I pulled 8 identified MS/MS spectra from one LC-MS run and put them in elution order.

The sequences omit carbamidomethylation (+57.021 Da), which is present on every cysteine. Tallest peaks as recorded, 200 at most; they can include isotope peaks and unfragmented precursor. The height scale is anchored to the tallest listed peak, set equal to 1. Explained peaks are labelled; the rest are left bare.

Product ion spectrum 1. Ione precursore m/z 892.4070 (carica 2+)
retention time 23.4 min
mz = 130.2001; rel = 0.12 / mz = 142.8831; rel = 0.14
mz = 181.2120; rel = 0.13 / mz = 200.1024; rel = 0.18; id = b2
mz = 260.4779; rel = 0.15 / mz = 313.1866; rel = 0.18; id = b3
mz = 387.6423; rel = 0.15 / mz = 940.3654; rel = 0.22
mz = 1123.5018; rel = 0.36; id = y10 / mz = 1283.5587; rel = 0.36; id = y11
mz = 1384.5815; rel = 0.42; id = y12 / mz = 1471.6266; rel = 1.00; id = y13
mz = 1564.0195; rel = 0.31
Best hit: QAISTCTTNGTNCVTR (90%)

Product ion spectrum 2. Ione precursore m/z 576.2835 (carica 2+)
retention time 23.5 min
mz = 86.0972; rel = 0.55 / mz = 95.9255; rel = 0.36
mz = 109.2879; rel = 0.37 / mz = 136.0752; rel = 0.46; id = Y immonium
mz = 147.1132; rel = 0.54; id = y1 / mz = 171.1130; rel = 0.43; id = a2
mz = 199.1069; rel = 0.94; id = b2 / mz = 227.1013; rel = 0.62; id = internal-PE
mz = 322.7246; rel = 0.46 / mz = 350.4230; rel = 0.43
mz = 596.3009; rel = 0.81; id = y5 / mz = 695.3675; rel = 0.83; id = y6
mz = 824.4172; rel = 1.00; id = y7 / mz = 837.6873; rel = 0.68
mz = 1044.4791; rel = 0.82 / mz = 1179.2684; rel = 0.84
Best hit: TPEEVANYTK (99%)

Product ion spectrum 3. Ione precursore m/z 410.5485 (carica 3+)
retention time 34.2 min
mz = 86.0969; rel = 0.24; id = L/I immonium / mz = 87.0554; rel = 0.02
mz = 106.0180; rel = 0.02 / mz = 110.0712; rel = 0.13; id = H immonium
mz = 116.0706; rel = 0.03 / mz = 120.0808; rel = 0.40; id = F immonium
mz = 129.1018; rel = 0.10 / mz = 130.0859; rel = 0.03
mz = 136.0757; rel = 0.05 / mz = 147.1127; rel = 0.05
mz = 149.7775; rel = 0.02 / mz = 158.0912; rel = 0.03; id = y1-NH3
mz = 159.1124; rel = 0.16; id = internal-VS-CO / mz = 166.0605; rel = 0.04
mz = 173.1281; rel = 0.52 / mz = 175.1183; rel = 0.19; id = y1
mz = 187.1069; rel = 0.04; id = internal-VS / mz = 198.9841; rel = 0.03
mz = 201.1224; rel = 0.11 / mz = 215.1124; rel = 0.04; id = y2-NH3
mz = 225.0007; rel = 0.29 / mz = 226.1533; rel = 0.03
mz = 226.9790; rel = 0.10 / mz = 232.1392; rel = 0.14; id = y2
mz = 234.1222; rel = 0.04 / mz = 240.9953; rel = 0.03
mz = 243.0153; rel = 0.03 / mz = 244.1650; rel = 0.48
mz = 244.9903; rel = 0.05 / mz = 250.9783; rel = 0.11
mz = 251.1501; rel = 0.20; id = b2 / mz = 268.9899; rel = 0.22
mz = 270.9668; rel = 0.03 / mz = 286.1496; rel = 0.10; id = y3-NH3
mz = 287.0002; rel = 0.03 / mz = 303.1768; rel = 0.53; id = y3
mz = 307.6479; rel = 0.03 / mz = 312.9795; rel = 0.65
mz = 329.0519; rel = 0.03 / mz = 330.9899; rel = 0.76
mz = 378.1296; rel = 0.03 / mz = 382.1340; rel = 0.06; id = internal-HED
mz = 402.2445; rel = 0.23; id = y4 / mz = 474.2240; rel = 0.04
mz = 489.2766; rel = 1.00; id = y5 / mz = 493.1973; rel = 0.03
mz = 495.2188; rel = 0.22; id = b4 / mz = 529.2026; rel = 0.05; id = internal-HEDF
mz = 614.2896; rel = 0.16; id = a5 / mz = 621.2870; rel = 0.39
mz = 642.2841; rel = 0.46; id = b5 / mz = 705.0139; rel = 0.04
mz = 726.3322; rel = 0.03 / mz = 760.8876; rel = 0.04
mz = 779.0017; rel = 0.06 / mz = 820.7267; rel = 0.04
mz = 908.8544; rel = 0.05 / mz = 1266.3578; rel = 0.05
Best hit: IHEDFVSVAGR (99%)

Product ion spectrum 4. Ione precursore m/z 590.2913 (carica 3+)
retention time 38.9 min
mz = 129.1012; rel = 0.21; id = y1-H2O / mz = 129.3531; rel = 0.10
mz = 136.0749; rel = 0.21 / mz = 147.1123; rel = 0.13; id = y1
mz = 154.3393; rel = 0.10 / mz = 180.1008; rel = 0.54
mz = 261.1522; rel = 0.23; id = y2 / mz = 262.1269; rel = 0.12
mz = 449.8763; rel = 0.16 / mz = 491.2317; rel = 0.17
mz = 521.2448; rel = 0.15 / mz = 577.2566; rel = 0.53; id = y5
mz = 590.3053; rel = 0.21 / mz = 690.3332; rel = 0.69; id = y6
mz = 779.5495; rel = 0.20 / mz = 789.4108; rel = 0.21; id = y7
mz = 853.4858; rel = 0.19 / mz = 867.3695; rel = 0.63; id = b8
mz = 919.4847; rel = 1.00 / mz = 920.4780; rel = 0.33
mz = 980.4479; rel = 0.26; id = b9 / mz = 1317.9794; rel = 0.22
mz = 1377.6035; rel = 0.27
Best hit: GHSHFVSDLVLSNDNK (90%)

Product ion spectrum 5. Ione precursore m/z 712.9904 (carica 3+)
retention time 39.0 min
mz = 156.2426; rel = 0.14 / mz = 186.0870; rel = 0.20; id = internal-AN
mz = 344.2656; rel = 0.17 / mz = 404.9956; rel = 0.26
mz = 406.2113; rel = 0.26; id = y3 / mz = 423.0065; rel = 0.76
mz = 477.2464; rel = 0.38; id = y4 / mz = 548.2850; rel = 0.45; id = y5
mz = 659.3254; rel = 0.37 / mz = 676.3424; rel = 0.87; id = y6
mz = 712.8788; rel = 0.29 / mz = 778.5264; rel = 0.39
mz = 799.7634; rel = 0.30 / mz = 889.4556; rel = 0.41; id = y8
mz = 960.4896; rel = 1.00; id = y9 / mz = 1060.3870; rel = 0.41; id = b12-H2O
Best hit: SGGGCVANGACSVANVQAACVK (90%)

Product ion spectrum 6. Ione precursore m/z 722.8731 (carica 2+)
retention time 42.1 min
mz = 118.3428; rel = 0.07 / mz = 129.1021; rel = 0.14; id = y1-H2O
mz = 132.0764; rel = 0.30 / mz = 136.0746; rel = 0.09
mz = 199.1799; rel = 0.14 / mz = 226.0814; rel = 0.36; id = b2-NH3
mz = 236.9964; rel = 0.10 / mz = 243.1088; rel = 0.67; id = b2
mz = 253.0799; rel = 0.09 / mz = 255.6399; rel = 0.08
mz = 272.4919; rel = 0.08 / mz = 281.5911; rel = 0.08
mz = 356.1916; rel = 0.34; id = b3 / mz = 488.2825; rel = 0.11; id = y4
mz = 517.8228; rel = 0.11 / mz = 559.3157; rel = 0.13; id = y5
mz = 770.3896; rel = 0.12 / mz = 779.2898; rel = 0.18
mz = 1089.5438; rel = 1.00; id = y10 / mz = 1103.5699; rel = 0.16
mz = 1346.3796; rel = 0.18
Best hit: NQLTDNSLANLNK (90%)

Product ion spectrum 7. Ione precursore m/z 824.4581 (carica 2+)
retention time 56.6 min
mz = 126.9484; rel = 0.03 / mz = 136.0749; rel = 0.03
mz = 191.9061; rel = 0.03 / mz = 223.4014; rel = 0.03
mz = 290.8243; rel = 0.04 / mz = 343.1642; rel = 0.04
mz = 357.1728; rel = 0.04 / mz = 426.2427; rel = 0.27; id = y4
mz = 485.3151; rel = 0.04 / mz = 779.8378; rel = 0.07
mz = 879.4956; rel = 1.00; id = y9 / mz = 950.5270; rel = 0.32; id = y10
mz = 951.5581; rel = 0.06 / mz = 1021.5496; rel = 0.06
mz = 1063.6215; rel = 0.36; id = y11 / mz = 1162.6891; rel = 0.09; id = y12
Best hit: LEDGAVLAPGTVVPPGR (90%)

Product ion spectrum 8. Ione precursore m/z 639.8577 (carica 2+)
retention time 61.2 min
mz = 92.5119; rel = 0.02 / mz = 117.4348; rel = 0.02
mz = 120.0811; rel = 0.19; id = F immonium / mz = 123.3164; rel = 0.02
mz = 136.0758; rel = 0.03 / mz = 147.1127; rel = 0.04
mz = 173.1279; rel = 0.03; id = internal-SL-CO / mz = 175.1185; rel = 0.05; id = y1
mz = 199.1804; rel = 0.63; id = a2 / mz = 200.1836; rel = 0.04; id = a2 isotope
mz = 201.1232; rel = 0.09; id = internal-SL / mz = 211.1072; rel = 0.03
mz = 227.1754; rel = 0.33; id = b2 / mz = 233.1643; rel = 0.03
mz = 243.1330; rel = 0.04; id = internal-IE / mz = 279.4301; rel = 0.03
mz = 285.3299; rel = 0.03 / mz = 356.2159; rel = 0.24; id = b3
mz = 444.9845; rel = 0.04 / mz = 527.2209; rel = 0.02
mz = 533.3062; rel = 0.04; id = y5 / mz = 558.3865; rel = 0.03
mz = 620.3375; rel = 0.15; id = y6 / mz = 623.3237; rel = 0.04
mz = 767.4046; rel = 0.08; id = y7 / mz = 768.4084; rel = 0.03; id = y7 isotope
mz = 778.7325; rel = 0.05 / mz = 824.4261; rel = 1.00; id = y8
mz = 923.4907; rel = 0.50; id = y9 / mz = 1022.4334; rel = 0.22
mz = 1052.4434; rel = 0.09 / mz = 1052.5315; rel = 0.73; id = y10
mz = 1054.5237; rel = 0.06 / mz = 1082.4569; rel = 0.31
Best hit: LIEVGFSSLSAR (99%)

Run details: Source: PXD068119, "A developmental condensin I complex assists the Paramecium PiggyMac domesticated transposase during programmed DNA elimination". Taxon: Paramecium tetraurelia. The proteins had been digested by trypsin. Acquisition instrument: timsTOF Pro 2.